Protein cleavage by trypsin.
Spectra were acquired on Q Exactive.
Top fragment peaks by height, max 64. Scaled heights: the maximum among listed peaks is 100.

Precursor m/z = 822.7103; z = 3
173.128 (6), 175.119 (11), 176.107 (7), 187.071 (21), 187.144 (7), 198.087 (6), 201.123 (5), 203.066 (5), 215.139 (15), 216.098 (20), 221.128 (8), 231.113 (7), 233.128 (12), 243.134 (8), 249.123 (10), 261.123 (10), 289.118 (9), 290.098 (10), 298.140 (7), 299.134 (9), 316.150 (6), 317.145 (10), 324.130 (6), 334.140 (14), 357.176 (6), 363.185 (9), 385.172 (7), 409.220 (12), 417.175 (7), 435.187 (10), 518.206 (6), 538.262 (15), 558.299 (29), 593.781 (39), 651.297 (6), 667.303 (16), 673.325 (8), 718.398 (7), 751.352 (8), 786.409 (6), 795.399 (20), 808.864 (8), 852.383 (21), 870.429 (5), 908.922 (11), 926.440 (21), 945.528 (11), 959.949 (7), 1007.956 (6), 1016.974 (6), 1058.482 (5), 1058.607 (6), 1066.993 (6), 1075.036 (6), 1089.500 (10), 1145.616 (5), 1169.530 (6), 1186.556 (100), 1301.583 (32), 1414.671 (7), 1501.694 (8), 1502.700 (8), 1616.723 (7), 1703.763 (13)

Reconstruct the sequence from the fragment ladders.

The neutral mass of the precursor (m/z 822.7103, 3+) is 2465.109 Da.

y series | from C-terminus | start H2O + H+ (19.018):
y1 175.119: +156.101 = R
y3 409.220: +234.101 = maybe A + Y, or F + S, or H + P; order not shown
y4 538.262: +129.042 = E
y5 667.303: +129.041 = E
y6 795.399: +128.096 = K
y7 926.440: +131.041 = M
y8 1089.500: +163.060 = Y
y9 1186.556: +97.056 = P
y10 1301.583: +115.027 = D
y11 1414.671: +113.088 = L/I
y12 1501.694: +87.023 = S
y13 1616.723: +115.029 = D
y14 1703.763: +87.040 = S
Mass difference, last y ion to MH+: 762.35 = an unread stretch

b ladder from the N-terminus, baseline proton = 1.007:
b? 187.071: +186.064 = maybe W, or A + D, or E + G; order not shown
b? 334.140: +147.069 = F
b? 435.187: +101.047 = T

Between the cleavages of b 435.187 and y 1703.763, by the precursor mass: 328.17 = an unread stretch

Partial sequence: {186.064}FT{328.17}SDSLDPYMKEE{234.101}R. L = Leu or Ile.

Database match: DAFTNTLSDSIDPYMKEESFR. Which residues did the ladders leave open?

186.064 Da is DA, whose residues add up to 186.064.
328.17 Da is NTL, whose residues add up to 328.175.
234.101 Da is SF, whose residues add up to 234.100.
The peptide's calculated mass is 2465.106 Da.

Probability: 99%
Peak annotations:
y1	175.119
y3	409.220
y4	538.262
y5	667.303
y6	795.399
y7	926.440
y8	1089.500
y9	1186.556
y9++	593.781
y10	1301.583
y10++	651.297
y11	1414.671
y12	1501.694
y12++	751.352
y13	1616.723
y13++	808.864
y14	1703.763
y14++	852.383
y15++	908.922
y18++	1066.993
b2	187.071
b3	334.140
b4	435.187
y4-NH3++	261.123
y9-NH3	1169.530
y17-NH3++	1007.956
y18-NH3++	1058.482
b4-H2O	417.175
internal-LS-CO	173.128
internal-TL-CO	187.144
internal-TN-H2O	198.087
internal-LS	201.123
internal-SD	203.066
internal-TL	215.139
internal-TN	216.098
internal-FT-CO	221.128
internal-FT-H2O	231.113
internal-FT	249.123
internal-SDS	290.098
internal-LSD-H2O	298.140
internal-TNT-H2O	299.134
internal-LSD	316.150
internal-TNT	317.145
y12 M+1	1502.700